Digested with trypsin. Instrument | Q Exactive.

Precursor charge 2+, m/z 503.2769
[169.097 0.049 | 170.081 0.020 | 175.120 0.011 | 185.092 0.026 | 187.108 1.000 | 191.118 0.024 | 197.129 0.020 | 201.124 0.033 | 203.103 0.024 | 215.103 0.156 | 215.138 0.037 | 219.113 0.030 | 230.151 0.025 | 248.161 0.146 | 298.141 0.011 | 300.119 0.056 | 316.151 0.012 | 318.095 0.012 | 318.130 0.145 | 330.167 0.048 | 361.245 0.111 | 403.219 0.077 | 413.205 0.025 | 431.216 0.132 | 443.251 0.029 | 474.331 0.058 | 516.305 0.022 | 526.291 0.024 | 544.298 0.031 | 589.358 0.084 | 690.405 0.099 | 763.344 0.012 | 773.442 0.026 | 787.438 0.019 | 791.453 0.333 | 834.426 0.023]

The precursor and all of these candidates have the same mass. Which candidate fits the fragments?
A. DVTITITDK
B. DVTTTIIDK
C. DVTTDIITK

C, namely DVTTDIITK. How many b and y ions does each candidate match? 4 for A, 5 for B and 8 for C.

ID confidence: 0.99
Assignments:
ion	m/z
internal-TT-18	185.092
a2	187.108
internal-IT-18	197.129
internal-VT	201.124
internal-TT	203.103
b2	215.103
internal-IT	215.138
y2-18	230.151
y2	248.161
b3-18	298.141
internal-TTD-18	300.119
b3	316.151
internal-TTD	318.130
internal-TDI	330.167
y3	361.245
internal-TTDI	431.216
internal-TDII	443.251
y4	474.331
y5	589.358
y6	690.405
y7-18	773.442
y7	791.453